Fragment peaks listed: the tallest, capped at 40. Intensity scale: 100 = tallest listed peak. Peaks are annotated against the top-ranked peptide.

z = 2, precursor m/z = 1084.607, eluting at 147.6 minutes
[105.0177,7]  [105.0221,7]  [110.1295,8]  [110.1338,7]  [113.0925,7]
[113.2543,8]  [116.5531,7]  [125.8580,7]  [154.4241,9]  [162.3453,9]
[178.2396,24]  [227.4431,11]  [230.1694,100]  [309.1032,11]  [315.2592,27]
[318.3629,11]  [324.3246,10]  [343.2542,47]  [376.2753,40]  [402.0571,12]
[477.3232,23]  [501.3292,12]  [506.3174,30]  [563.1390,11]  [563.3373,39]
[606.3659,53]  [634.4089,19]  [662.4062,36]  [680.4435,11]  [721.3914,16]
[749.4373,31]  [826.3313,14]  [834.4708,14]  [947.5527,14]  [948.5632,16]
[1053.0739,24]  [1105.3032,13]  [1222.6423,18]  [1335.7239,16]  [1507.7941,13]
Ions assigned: 376.2753 is y1 +K(+229.16), 477.3232 is y2 +T, 606.3659 is y3 +E, 721.3914 is y4 +D, 834.4708 is y5 +L, 947.5527 is y6 +I, 343.2542 is b1 +(+229.16)-L, 506.3174 is b2 +Y, 563.3373 is b3 +G, 662.4062 is b4 +V, 749.4373 is b5 +S, 315.2592 is a1, 634.4089 is a4, 230.1694 is whole tag, 948.5632 is y6 isotope
Possible sequences:
#1 (+229.16)-LYGVSLC(+57.02)QAILDETK(+229.16) (0.99)
Mods: a TMT 6/10/11-plex tag on the N-terminus, carbamidomethylation on C7 and a TMT 6/10/11-plex tag on K15; Formula: C91[13C]8H164N20[15N]2O29S; Theoretical neutral mass: 2167.1964 Da; Cleavages seen: 11 of 14; From protein: Annexin (ANXA1, A0ABI7YAP7); Residues: 337-351; Protein's organism: Felis catus; Precursor neutral mass: 2167.199 Da; Order not shown by the fragments: L6-A9

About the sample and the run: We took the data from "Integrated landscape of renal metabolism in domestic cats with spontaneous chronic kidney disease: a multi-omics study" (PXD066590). Taxonomy: Felis catus. The sample was digested using trypsin. Acquired on Orbitrap Fusion Lumos.